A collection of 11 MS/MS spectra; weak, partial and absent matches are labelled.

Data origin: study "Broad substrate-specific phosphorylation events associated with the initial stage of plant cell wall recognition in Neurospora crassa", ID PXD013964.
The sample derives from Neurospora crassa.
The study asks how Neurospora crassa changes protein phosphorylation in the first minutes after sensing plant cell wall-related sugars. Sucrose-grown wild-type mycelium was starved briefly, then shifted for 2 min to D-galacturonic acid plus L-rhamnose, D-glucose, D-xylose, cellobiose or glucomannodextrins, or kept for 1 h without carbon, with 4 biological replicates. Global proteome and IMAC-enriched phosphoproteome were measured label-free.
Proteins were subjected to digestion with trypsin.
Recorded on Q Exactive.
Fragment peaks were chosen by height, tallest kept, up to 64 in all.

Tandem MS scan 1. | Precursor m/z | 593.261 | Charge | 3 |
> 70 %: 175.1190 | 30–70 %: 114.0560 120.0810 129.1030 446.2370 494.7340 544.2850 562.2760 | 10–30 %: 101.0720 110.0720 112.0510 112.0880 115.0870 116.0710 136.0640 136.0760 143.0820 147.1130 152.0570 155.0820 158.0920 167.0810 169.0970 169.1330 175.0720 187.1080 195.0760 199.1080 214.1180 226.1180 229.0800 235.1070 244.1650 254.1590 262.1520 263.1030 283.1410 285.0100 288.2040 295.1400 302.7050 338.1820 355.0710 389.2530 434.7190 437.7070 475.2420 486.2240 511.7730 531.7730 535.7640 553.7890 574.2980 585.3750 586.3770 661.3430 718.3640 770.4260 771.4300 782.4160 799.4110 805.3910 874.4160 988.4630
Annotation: nothing assigned
Best hit: unassigned

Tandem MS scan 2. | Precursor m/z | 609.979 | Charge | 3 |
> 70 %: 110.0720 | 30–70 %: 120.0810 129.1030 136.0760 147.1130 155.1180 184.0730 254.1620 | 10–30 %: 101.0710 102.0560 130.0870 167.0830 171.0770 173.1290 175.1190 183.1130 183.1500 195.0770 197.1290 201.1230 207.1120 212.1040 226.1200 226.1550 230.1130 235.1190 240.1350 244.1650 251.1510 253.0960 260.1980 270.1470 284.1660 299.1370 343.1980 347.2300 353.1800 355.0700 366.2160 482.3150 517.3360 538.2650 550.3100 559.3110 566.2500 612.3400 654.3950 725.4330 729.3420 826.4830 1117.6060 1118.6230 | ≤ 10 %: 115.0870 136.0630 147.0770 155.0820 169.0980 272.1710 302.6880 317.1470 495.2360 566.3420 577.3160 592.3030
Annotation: nothing assigned
Best hit: unassigned

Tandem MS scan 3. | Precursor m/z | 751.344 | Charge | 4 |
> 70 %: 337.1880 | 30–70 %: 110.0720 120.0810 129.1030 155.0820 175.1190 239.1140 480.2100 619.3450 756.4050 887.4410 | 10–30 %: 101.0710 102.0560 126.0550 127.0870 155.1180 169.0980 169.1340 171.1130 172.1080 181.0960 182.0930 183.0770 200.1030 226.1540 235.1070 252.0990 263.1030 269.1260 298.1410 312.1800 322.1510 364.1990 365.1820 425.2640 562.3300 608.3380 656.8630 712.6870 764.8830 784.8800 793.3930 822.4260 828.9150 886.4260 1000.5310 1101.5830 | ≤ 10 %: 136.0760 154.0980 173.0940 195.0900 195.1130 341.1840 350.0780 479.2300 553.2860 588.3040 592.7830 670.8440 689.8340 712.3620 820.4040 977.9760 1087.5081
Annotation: nothing assigned
Best hit: no peptide assigned

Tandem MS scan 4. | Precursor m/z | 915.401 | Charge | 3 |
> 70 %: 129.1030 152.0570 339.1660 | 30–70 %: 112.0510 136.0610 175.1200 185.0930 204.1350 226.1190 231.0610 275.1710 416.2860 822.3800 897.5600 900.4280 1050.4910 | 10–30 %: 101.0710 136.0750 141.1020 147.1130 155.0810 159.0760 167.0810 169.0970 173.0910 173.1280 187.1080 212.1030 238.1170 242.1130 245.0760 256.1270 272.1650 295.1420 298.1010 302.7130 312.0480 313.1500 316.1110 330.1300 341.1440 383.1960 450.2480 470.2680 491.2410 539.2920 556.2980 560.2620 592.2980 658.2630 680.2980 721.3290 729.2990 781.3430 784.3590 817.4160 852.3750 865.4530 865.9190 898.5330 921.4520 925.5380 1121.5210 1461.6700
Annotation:
| m/z | ion |
|---|---|
| 175.1200 | y1 |
| 450.2480 | y4 |
| 680.2980 | y6 |
| 781.3430 | y7 |
| 852.3750 | y8 |
| 1050.4910 | y10 |
| 245.0760 | b2 |
| 316.1110 | b3 |
| 560.2620 | y11-H3PO4^2+ |
| 298.1010 | b3-H2O |
| 101.0710 | imm Q |
Best hit: EDAAGSSSKPQISGPDS(ph)PTATDDGFAR (prob. 30%); else EDAAGS(ph)SSKPQISGPDSPTATDDGFAR (prob. 25%); else EDAAGSS(ph)SKPQISGPDSPTATDDGFAR (prob. 10%); else EDAAGSSSKPQIS(ph)GPDSPTATDDGFAR (prob. 10%)
Positional isomers that this scan does not fully resolve.
Probable co-eluting peptide: DDVS(ph)SATAVPSATPNEAEVTETSEAGK, 3+, precursor 915.07. Ions: y1 147.1130, y2 204.1350, b2 231.0610, y3 275.1710, b3 330.1300, y5 491.2410, y7 721.3290, y8 822.3800, y9 921.4520, y11 1121.5210, y14 1461.6700

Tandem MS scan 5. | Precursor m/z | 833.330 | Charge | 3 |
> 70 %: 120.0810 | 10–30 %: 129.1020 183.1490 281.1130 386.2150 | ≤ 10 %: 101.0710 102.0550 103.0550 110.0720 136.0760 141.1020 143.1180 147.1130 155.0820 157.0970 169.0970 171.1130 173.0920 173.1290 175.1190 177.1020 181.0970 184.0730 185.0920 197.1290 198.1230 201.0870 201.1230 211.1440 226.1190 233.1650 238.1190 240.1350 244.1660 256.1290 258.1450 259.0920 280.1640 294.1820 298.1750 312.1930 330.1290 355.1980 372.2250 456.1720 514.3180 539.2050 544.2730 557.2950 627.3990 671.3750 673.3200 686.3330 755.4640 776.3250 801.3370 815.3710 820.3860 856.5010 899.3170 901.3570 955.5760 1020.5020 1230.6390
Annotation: nothing assigned
Best hit: no confident match

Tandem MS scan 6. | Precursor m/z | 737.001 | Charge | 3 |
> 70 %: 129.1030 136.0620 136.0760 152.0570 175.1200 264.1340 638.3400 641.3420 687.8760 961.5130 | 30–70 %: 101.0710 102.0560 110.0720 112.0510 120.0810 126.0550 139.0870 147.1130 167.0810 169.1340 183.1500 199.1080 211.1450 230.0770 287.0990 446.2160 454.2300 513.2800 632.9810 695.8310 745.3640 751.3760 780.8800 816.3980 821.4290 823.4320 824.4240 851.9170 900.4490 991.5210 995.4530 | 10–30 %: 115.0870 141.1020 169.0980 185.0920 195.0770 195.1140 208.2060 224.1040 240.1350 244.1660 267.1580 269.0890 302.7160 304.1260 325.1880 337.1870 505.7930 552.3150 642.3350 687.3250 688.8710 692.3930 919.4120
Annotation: nothing assigned
Best hit: no confident match

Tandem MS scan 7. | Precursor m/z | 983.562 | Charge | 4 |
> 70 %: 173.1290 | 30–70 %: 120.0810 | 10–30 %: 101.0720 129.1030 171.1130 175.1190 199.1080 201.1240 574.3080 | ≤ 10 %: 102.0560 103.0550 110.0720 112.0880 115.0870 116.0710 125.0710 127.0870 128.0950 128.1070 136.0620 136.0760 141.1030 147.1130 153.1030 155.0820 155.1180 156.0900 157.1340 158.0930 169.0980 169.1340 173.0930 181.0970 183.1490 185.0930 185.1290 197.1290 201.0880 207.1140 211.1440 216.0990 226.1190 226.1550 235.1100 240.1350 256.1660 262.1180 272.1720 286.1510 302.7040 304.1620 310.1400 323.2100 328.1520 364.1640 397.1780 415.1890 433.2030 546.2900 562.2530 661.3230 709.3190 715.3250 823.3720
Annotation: nothing assigned
Best hit: unassigned

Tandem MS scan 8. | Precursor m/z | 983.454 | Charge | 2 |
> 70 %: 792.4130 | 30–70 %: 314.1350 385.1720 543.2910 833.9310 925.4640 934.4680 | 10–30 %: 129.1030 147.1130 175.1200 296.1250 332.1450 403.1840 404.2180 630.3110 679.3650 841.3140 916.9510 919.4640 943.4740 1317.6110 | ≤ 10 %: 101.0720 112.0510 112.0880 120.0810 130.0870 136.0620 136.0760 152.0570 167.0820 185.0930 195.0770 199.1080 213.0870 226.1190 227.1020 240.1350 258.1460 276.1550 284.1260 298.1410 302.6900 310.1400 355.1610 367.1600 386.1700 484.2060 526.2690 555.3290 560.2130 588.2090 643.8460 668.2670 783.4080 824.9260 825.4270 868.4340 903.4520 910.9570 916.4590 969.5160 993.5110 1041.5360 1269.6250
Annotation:
| m/z | ion |
|---|---|
| 175.1200 | y1 |
| 934.4680 | prec-H3PO4^2+ |
| 101.0720 | imm Q |
| 112.0880 | imm R-NH3 |
Best hit: TAPGGVSTTNVTVQHS(ph)SSR (prob. 15%); else TAPGGVSTTNVTVQHSSS(ph)R (prob. 10%); else TAPGGVSTTNVTVQHSS(ph)SR (prob. 10%); else TAPGGVSTTNVT(ph)VQHSSSR (prob. 5%)
Positional isomers that this scan does not fully resolve.

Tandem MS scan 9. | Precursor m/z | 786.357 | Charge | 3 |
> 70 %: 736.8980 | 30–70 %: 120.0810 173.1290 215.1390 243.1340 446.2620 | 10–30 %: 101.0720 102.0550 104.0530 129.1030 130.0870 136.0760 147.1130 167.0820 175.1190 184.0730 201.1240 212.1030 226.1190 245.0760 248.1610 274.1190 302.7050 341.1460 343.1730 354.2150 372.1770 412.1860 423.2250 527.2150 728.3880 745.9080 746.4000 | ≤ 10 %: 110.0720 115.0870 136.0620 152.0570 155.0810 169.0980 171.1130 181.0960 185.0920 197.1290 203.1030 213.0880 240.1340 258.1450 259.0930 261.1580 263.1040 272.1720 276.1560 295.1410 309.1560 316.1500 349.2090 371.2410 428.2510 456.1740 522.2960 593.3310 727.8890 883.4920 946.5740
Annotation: nothing assigned
Best hit: unknown

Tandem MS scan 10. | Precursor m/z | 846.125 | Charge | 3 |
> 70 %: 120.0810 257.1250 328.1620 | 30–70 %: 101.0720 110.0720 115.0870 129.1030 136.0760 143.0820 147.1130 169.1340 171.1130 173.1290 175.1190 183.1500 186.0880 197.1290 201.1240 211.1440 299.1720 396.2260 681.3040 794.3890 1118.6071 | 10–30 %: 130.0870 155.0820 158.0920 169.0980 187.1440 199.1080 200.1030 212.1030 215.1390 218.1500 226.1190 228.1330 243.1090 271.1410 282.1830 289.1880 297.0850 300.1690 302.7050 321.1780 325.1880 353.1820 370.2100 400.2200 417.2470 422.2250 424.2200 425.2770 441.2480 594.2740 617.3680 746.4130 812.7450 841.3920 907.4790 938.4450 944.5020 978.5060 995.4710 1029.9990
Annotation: nothing assigned
Best hit: no peptide assigned

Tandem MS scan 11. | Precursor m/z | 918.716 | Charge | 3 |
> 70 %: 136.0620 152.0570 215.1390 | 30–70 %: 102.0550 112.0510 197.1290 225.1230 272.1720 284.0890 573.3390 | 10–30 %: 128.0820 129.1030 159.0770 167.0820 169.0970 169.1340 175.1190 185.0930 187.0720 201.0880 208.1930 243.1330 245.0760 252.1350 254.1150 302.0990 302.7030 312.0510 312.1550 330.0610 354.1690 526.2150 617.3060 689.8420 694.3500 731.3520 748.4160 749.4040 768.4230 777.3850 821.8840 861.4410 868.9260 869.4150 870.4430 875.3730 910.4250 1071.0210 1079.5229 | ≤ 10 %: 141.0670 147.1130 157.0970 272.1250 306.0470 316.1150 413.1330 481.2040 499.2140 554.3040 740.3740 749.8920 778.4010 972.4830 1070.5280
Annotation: nothing assigned
Best hit: no reliable match